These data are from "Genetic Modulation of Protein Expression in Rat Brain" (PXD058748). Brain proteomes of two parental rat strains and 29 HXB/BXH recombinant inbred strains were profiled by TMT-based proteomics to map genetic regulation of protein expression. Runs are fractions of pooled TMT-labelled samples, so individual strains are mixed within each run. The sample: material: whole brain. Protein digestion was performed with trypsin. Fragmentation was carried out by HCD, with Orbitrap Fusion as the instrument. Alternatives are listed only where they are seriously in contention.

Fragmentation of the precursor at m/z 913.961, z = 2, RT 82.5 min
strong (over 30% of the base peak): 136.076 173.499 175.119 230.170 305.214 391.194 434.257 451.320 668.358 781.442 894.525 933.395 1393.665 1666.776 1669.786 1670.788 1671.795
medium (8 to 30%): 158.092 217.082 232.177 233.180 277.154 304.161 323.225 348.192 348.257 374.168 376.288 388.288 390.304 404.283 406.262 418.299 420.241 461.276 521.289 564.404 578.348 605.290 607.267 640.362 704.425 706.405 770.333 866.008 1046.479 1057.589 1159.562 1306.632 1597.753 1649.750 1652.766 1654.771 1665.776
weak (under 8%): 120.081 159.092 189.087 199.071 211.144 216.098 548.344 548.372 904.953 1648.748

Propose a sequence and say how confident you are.
  [+304.2071]-ESFLLYYSESER (prob. 99%)

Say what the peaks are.
175.119 -> y1 | 781.442 -> b4 | 434.257 -> b1 | 305.214 -> cleaved tag | 894.525 -> b5 | 391.194 -> y3 | 668.358 -> b3 | 136.076 -> immonium Y | 1393.665 -> y11 | 933.395 -> y7 | 521.289 -> b2 | 304.161 -> y2 | 1306.632 -> y10 | 1159.562 -> y9 | 770.333 -> y6 | 158.092 -> y1-NH3 | 1046.479 -> y8 | 1057.589 -> b6 | 406.262 -> a1 | 607.267 -> y5 | 217.082 -> int SE | 348.192 -> int SFL | 461.276 -> int SFLL | 374.168 -> y3-NH3 | 640.362 -> a3 | 277.154 -> int LY | 904.953 -> precursor-H2O²⁺ | 189.087 -> int SE-CO | 120.081 -> immonium F | 199.071 -> int SE-H2O

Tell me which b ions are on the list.
b1, b2, b3, b4, b5 and b6.

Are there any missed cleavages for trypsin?
None present.